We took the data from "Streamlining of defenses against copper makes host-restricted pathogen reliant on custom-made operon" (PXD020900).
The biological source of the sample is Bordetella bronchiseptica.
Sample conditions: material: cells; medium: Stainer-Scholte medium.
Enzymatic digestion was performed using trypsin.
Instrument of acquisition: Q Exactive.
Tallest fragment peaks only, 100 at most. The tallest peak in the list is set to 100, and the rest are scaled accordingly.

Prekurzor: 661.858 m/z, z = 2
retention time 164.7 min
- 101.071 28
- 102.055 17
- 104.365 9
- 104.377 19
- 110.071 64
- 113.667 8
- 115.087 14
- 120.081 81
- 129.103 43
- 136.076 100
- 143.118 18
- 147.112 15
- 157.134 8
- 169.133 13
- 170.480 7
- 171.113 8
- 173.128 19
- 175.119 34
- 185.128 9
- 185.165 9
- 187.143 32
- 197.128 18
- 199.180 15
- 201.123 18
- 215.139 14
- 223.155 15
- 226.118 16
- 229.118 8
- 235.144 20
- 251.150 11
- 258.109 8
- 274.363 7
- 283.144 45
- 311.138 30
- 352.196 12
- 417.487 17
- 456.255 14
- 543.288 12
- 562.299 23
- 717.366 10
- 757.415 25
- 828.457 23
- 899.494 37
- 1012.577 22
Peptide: FYLAATLSSPPR
Conf.: firm
Alternative assignments: n/a
Modified residues: none
Molecular formula: C62H95N15O17
Theoretical neutral mass: 1321.7030 Da
Share of listed intensity explained: 57%
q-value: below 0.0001
Source protein: Allophanate hydrolase subunit 2 (L490_4301, A0ABR4RIL4)
Protein positions: 176-187
Organism: Bordetella bronchiseptica
Precursor neutral mass: 1321.701 Da
Stretches of unproven order: F1-Y2, T6-L7, S9-P11
Marked peaks:
  120.081 F immonium
  136.076 Y immonium
  157.134 internal LA-28
  173.128 internal LS-28
  175.119 y1
  185.128 internal LA
  187.143 internal TL-28
  197.128 internal TL-18
  201.123 internal LS
  215.139 internal TL
  283.144 a2
  311.138 b2
  352.196 y3-17
  456.255 y4
  543.288 y5
  757.415 y7
  828.457 y8
  899.494 y9
  1012.577 y10